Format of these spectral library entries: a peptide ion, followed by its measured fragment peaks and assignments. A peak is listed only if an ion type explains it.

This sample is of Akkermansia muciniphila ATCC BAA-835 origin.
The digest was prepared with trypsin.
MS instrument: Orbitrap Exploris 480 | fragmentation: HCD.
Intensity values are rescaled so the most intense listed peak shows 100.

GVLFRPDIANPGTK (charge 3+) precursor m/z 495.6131
120.081	27	Imm-F
129.102	100	a2
147.113	7	y1
155.081	3	internal PG
157.097	15	b2
213.087	3	internal PD
230.151	3	y2-H2O
248.161	5	y2
256.130	5	internal PGT
270.182	2	b3
304.175	2	internal FR
305.181	2	y3
350.699	9	y7²⁺
384.224	3	y4-H2O
399.235	2	b4-H2O
402.234	26	y4
417.253	8	b4
498.267	2	y5-H2O
516.275	6	y5
534.794	6	y10²⁺
582.310	2	b11-NH3²⁺
587.316	5	y6
599.328	2	y11-H2O²⁺
599.821	3	y11-NH3²⁺
608.327	44	y11²⁺
655.865	6	y12-H2O²⁺
656.366	6	y12-NH3²⁺
664.869	91	y12²⁺
700.395	7	y7
785.440	2	b7
912.490	7	y9
Assignment confidence: confident, 99%

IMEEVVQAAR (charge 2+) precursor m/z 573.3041
102.055	5	Imm-E
104.053	5	Imm-M
175.119	12	y1
217.137	56	a2
233.097	4	internal ME-CO
245.132	16	b2
246.159	3	y2
259.092	5	internal EE
261.092	7	internal ME
317.193	7	y3
340.152	2	internal EEV-H2O
358.159	4	internal EEV
374.174	6	b3
390.133	7	internal MEE
428.226	4	y4-NH3
445.252	17	y4
503.215	5	b4
516.760	2	y9²⁺
754.413	2	y7-H2O
772.430	40	y7
883.465	6	y8-H2O
884.453	4	y8-NH3
901.473	100	y8
1032.514	26	y9
Assignment confidence: confident, 99%

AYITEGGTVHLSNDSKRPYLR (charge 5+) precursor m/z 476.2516
102.055	11	Imm-E
110.071	25	Imm-H
136.076	75	Imm-Y
175.119	51	y1
207.112	80	a2
235.108	30	b2
460.275	22	y7²⁺
495.936	30	y12³⁺
528.960	9	y13³⁺
566.294	19	y9-NH3²⁺
581.651	10	y15³⁺
600.654	100	y16³⁺
618.327	36	y10²⁺
643.671	47	y17³⁺
674.873	39	y11²⁺
677.351	59	y18³⁺
743.398	54	y12²⁺
792.930	15	y13²⁺
900.487	23	y16²⁺
Assignment confidence: confident, 99%

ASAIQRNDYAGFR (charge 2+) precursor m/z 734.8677
101.071	4	Imm-Q
112.087	6	Imm-R-NH3
120.081	13	Imm-F
131.081	4	a2
136.076	5	Imm-Y
157.109	4	y1-H2O
157.134	4	internal AI-CO
158.092	12	y1-NH3
159.076	7	b2
175.119	53	y1
185.128	3	internal AI
212.103	25	b3-H2O
230.113	11	b3
242.150	3	internal IQ
305.161	9	y2-NH3
315.204	9	a4
322.183	3	y2
343.199	6	b4
362.181	14	y3-NH3
379.208	9	y3
433.220	7	y4-NH3
450.246	8	y4
499.742	5	y8²⁺
555.260	6	y9-NH3²⁺
610.326	3	b6-NH3
613.309	100	y5
627.364	8	b6
647.317	3	y11-NH3²⁺
647.820	3	b12²⁺
655.835	5	y11²⁺
690.837	3	y12-NH3²⁺
699.352	4	y12²⁺
725.861	38	precursor-H2O²⁺
726.362	73	precursor-NH3²⁺
728.332	9	y6
741.392	3	b7
825.361	5	y7-NH3
839.414	4	b8-NH3
842.377	20	y7
856.427	95	b8
981.452	19	y8-NH3
1019.488	10	b9
1062.535	5	a10
1073.502	3	b10-NH3
1090.536	16	b10
1109.515	28	y9-NH3
1147.543	17	b11
1222.582	7	y10-NH3
1293.627	5	y11-NH3
1294.622	16	b12
Assignment confidence: confident, 99%

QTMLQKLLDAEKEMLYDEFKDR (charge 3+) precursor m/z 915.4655
101.071	8	a1
102.055	3	Imm-E
104.053	8	Imm-M
120.081	10	Imm-F
136.075	5	Imm-Y
175.119	20	y1
202.118	5	a2
212.103	8	b2-H2O
230.113	16	b2
242.150	4	internal LQ
343.142	7	b3-H2O
344.127	6	b3-NH3
361.155	7	b3
418.241	4	y3
456.223	5	b4-H2O
457.213	8	b4-NH3
474.240	5	b4
565.311	8	y4
584.288	5	b5-H2O
585.274	4	b5-NH3
602.301	4	b5
608.787	4	y9²⁺
691.377	5	b12-H2O²⁺
694.352	18	y5
737.351	12	y11²⁺
755.897	7	b13-H2O²⁺
756.396	14	b13-NH3²⁺
764.902	5	b13²⁺
765.407	6	b13²⁺ 13C
809.379	22	y6
821.418	5	b14-H2O²⁺
821.920	8	b14-NH3²⁺
826.450	7	b7-NH3
830.425	4	b14²⁺
837.397	11	y13²⁺
839.097	4	y20³⁺
839.426	7	y20³⁺ 13C
843.477	5	b7
877.960	4	b15-H2O²⁺
878.465	6	b15-NH3²⁺
909.458	32	precursor-H2O³⁺
909.790	100	precursor-NH3³⁺
939.526	4	b8-NH3
951.449	10	y15²⁺
972.441	44	y7
1007.993	17	y16²⁺
1017.515	5	b17-NH3²⁺
1054.562	8	b9-NH3
1063.534	4	y17-NH3²⁺
1071.581	9	b9
1072.047	17	y17²⁺
1072.540	25	y17²⁺ 13C
1085.525	27	y8
1127.569	10	y18-NH3²⁺
1136.077	12	y18²⁺
1192.605	13	y19²⁺
1216.568	26	y9
1254.632	6	b11-NH3
1258.140	9	y20²⁺
1258.632	15	y20²⁺ 13C
1271.674	10	b11
1345.611	19	y10
1473.700	5	y11
Assignment confidence: probable, 90%